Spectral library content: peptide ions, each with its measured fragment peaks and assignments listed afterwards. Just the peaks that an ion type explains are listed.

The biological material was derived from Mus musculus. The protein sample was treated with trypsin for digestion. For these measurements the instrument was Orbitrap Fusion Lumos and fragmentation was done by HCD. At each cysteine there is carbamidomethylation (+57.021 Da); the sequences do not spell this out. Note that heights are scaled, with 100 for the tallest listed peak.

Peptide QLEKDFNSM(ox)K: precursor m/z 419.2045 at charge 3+
120.081	75 (imm. F)
129.102	100 (y1-H2O)
130.086	10 (y1-NH3)
147.113	25 (y1)
214.155	10 (a2)
224.138	13 (b2-H2O)
230.150	13 (y2-CH4SO)
294.149	13 (y2)
298.656	11 (b5-H2O²⁺)
317.182	19 (y3-CH4SO)
353.181	11 (b3-H2O)
381.180	29 (y3)
411.213	9 (y7-CH4SO²⁺)
413.201	48 (parent-H2O³⁺)
431.223	22 (y4-CH4SO)
443.205	11 (y7²⁺)
478.197	13 (y4-NH3)
495.224	28 (y4)
498.727	14 (y8-H2O²⁺)
555.252	10 (b9²⁺)
578.291	18 (y5-CH4SO)
597.285	47 (b5-NH3)
642.289	9 (y5)
Chance of being right: 99%

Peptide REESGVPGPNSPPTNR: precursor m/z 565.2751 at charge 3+
157.108	8 (y1-H2O)
158.092	21 (y1-NH3)
175.119	100 (y1)
292.664	7 (y5²⁺)
373.185	10 (y3-NH3)
390.210	7 (y3)
441.724	13 (y8²⁺)
487.267	26 (y4)
510.256	12 (y10-NH3²⁺)
518.756	24 (y10²⁺)
559.250	18 (b5)
584.314	35 (y5)
630.321	32 (a6)
658.317	54 (b6)
671.346	12 (y6)
785.385	8 (y7)
812.384	16 (b8)
Chance of being right: 90%